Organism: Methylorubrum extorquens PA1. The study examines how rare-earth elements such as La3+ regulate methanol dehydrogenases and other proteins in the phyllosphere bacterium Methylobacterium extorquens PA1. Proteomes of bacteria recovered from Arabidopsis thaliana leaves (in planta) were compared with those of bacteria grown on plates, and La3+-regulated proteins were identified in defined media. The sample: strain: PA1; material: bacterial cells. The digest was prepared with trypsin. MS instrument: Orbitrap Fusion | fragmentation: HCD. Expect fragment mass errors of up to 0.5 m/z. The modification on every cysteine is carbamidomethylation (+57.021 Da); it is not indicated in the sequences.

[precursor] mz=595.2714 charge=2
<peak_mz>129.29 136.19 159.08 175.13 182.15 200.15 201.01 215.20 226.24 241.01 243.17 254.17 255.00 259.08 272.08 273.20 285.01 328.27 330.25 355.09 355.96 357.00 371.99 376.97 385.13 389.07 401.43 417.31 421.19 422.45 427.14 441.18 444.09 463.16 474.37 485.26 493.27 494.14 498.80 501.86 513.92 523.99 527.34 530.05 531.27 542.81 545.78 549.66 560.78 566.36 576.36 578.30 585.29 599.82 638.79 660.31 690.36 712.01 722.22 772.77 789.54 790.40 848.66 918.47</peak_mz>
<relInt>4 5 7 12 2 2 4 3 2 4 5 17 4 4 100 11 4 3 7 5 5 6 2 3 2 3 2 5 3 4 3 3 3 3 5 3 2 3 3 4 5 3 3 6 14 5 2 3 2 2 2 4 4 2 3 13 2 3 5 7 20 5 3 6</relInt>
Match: ASLEEEGSDPR
Estimated probability: 0.99
Molecular formula: C47H76N14O22
Cleavages seen: 6 of 10
Measured neutral mass: 1188.528 Da
Assigned peaks: [(159.08, "b2"), (175.13, "y1"), (254.17, "b3-18 or y2-18"), (272.08, "y2 or b3"), (474.37, "y4"), (531.27, "y5"), (660.31, "y6"), (789.54, "y7"), (790.40, "y7 isotope")]